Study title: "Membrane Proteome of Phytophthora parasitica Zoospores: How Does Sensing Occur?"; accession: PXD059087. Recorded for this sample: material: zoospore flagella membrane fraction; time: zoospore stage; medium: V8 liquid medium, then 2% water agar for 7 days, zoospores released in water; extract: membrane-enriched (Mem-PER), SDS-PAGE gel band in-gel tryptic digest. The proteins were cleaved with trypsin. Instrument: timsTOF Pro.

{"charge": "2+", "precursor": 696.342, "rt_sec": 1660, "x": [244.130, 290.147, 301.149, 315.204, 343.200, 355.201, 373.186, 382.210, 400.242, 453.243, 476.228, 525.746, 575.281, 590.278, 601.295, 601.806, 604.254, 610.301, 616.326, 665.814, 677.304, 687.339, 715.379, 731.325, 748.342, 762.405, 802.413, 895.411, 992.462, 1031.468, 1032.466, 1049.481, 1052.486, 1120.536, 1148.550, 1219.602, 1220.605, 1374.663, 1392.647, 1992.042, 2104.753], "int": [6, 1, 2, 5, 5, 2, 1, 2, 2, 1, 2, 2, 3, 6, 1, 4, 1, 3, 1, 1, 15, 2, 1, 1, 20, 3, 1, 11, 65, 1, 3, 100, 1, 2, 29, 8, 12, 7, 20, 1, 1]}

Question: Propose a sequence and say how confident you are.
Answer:
1. TAAVGPFASNWDR (confidence 0.99)

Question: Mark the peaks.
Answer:
- 1049.481: y9
- 992.462: y8
- 1148.550: y10
- 748.342: y6
- 677.304: y5
- 1220.605: y11 isotope
- 895.411: y7
- 1219.602: y11
- 244.130: b3
- 590.278: y4
- 315.204: a4
- 343.200: b4
- 1032.466: y9-17
- 610.301: y11(2+)
- 382.210: b5-18
- 476.228: y3
- 687.339: precursor-18(2+)
- 290.147: y2
- 715.379: b8
- 601.295: y11-18(2+)
- 1031.468: y9-18
- 802.413: b9
- 373.186: internal-GPFA

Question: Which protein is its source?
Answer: Lipase (AM587_10003767, W2GWB4), residues 69 to 81; it is shared, with other genes numbering 1.